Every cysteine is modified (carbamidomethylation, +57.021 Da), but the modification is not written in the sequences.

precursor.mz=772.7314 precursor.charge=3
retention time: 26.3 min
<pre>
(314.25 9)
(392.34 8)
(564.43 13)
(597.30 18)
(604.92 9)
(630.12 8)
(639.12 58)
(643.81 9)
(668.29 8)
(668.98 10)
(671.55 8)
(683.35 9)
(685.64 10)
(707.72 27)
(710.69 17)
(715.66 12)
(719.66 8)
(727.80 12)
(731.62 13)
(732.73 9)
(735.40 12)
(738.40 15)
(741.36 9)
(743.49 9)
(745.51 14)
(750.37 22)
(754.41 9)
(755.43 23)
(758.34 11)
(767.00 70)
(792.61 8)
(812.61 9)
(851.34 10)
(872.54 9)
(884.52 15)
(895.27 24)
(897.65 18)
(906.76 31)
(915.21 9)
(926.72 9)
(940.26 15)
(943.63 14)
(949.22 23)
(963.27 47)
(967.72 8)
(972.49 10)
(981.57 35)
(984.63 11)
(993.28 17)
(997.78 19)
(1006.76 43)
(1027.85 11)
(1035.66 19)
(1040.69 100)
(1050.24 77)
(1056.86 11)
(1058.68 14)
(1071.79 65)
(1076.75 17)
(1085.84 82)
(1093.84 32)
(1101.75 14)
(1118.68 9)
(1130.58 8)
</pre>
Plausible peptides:
1) LAEVDRQIDQEREQTLSSAK, probability 0.99
Modified residues: none
Formula: C95H162N30O37
Monoisotopic mass: 2315.1717 Da
Precursor error: +0.3 ppm
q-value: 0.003
Neutral mass: 2315.172 Da
Order taken from the database: L1-E3, V4-D5, R6-Q7, I8-D9, Q10-T15
Assigned peaks:
<pre>
(314.25 9) = b3+
(392.34 8) = y4+
(564.43 13) = n/a
(597.30 18) = n/a
(604.92 9) = n/a
(630.12 8) = n/a
(639.12 58) = y11++
(643.81 9) = n/a
(668.29 8) = n/a
(668.98 10) = n/a
(671.55 8) = b17+++
(683.35 9) = n/a
(685.64 10) = n/a
(707.72 27) = n/a
(710.69 17) = n/a
(715.66 12) = n/a
(719.66 8) = n/a
(727.80 12) = n/a
(731.62 13) = n/a
(732.73 9) = n/a
(735.40 12) = n/a
(738.40 15) = n/a
(741.36 9) = n/a
(743.49 9) = n/a
(745.51 14) = n/a
(750.37 22) = n/a
(754.41 9) = n/a
(755.43 23) = n/a
(758.34 11) = n/a
(767.00 70) = p-H2O+++
(792.61 8) = n/a
(812.61 9) = b7+
(851.34 10) = n/a
(872.54 9) = n/a
(884.52 15) = n/a
(895.27 24) = y15++
(897.65 18) = n/a
(906.76 31) = b15++
(915.21 9) = n/a
(926.72 9) = n/a
(940.26 15) = n/a
(943.63 14) = n/a
(949.22 23) = n/a
(963.27 47) = b16++
(967.72 8) = n/a
(972.49 10) = n/a
(981.57 35) = n/a
(984.63 11) = n/a
(993.28 17) = n/a
(997.78 19) = n/a
(1006.76 43) = b17++
(1027.85 11) = n/a
(1035.66 19) = n/a
(1040.69 100) = b9+
(1050.24 77) = b18++
(1056.86 11) = n/a
(1058.68 14) = n/a
(1071.79 65) = n/a
(1076.75 17) = n/a
(1085.84 82) = b19++
(1093.84 32) = n/a
(1101.75 14) = n/a
(1118.68 9) = n/a
(1130.58 8) = n/a
</pre>

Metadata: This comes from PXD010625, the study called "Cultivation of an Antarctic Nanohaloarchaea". Sample conditions: run type: fraction series; organism: Candidatus Nanohaloarchaeum antarcticus with Halorubrum lacusprofundi (enrichment co-culture); material: cells (whole cell protein extract); extract: SDS-PAGE gel slice, in-gel trypsin digest; fraction: gel slice 52-95 kDa. Enzyme: trypsin. Note that the instrument was Orbitrap Fusion Lumos. Fragment masses are of low resolution, good to about 0.5 m/z.